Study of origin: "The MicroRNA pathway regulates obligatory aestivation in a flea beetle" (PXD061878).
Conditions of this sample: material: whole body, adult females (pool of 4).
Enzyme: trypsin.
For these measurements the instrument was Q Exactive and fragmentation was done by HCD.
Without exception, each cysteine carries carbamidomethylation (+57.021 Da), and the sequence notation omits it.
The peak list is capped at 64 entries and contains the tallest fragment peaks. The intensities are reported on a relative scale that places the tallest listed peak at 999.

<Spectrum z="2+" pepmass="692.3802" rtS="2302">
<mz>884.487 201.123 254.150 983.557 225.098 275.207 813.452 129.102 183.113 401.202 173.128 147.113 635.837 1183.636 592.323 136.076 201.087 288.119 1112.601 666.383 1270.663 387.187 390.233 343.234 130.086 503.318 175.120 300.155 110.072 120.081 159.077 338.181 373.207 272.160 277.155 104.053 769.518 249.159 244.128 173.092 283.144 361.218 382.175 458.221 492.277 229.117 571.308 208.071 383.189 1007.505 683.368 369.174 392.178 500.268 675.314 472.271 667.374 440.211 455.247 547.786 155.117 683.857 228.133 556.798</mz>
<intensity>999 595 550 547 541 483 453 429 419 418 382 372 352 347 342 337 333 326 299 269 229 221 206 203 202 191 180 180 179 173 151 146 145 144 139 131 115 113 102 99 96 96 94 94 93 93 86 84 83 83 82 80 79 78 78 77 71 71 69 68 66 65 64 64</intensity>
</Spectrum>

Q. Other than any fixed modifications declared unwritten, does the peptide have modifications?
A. No, there is none to report.

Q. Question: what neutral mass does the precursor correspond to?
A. Result 1382.746 Da; calc: (m/z − 1.00728) × 2.

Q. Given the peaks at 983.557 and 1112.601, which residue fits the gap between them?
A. The match is glutamate (E): gap 129.044, residue mass 129.043.

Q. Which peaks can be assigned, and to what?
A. 147.113 is y1 +K; 275.207 is y2 +K; 390.233 is y3 +D; 503.318 is y4 +L; 666.383 is y5 +Y; 813.452 is y6 +F; 884.487 is y7 +A; 983.557 is y8 +V; 492.277 is y8 2+; 1112.601 is y9 +E; 556.798 is y9 2+; 1183.636 is y10 +A; 592.323 is y10 2+; 1270.663 is y11 +S; 635.837 is y11 2+; 201.123 is b2 +LS; 272.160 is b3 +A; 401.202 is b4 +E; 500.268 is b5 +V; 571.308 is b6 +A; 129.102 is y1-H2O; 130.086 is y1-NH3; 373.207 is y3-NH3; 183.113 is b2-H2O; 254.150 is b3-H2O; 383.189 is b4-H2O; 173.128 is a2; 683.368 is parent-H2O 2+; 683.857 is parent-NH3 2+; 159.077 is int SA; 173.092 is int AE-CO; 201.087 is int AE; 229.117 is int EV; 244.128 is int DK; 249.159 is int YL-CO; 277.155 is int YL; 288.119 is int SAE; 300.155 is int AEV; 382.175 is int AFY; 387.187 is int SAEV; 392.178 is int YLD; 120.081 is Imm-F; 136.076 is Imm-Y

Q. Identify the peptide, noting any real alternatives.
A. LSAEVAFYLDKK
Probability: 99%

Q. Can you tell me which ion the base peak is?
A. The ion observed at m/z 884.487 is y7. It represents the last 7 residues (AFYLDKK), charge 1+.